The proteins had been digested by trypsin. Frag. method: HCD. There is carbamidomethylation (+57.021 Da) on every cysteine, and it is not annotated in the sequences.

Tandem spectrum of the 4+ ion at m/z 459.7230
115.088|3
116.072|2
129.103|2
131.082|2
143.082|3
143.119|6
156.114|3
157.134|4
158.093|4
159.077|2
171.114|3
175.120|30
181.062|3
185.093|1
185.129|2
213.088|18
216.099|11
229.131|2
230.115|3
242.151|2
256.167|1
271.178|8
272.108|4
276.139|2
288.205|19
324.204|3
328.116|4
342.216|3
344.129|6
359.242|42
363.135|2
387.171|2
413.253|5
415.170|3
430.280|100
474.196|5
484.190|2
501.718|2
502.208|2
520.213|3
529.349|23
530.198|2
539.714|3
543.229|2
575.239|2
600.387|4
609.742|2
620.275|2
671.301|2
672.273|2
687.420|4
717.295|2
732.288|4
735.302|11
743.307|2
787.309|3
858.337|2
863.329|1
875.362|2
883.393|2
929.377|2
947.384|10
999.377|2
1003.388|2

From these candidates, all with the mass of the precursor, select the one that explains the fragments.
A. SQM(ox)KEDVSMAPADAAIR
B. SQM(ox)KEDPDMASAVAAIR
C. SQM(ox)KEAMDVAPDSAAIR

B, sequence SQM(ox)KEDPDMASAVAAIR.

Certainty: 99%
Marked peaks: 115.088 is int(AA-CO), 131.082 is int(AS-CO), 143.082 is int(AA), 143.119 is int(AV-CO), 157.134 is int(AI-CO), 158.093 is y1-NH3, 159.077 is int(AS), 171.114 is int(AV), 175.120 is y1, 185.093 is int(DP-CO), 185.129 is int(AI), 213.088 is int(DP), 216.099 is b2, 230.115 is int(ASA), 242.151 is int(AVA), 256.167 is int(AAI), 271.178 is y2-NH3, 276.139 is int(M(ox)K), 288.205 is y2, 328.116 is int(DPD), 342.216 is y3-NH3, 344.129 is int(PDM), 359.242 is y3, 363.135 is b3, 413.253 is y4-NH3, 415.170 is int(PDMA), 430.280 is y4, 474.196 is b8^2, 520.213 is int(M(ox)KED), 529.349 is y5, 539.714 is b9^2, 575.239 is b10^2, 600.387 is y6, 609.742 is b11-H2O^2, 620.275 is b5, 671.301 is b6-CH4SO, 687.420 is y7, 717.295 is b6-H2O, 735.302 is b6, 929.377 is b8-H2O, 947.384 is b8